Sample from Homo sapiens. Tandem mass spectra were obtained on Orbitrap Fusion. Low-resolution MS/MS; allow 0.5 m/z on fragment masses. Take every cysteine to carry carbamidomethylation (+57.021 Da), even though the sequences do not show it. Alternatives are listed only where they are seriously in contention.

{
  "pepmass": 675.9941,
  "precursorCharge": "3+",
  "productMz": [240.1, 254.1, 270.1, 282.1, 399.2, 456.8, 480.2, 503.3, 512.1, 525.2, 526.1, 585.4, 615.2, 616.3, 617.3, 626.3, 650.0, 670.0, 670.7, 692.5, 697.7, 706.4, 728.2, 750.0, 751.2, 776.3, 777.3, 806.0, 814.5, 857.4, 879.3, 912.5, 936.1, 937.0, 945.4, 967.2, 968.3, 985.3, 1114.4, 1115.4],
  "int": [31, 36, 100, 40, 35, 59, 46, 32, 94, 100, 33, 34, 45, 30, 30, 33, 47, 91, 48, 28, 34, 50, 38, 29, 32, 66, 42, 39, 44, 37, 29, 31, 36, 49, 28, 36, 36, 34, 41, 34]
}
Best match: R(+10)DAGDK(+8)DK(+8)EQELSEEDK(+8)
Confidence: secure
PTMs: a heavy SILAC label on R1, a heavy SILAC label on K6, a heavy SILAC label on K8 and a heavy SILAC label on K17 | Formula: C55[13C]24H130N14[15N]10O36 | Mass error: +0.8 ppm | Explained intensity: 66% | Cleavages seen: 11 of 16 | Protein match: 26S proteasome non-ATPase regulatory subunit 2 (PSMD2, Q13200) | Taxon: Homo sapiens | Precursor neutral mass: 2024.960 Da
Labelled peaks:
254.1 → a2
270.1 → y2
282.1 → b2
399.2 → y3
456.8 → b8^2+
525.2 → b5
526.1 → b5 isotope
585.4 → b10^2+
615.2 → y5
626.3 → y10^2+
650.0 → b11^2+
670.0 → precursor-H2O^3+
706.4 → b12^2+
728.2 → y6
750.0 → b13^2+
751.2 → y12^2+
776.3 → b7
777.3 → b7 isotope
814.5 → b14^2+
857.4 → y7
879.3 → b15^2+
912.5 → b8
985.3 → y8
1114.4 → y9
1115.4 → y9 isotope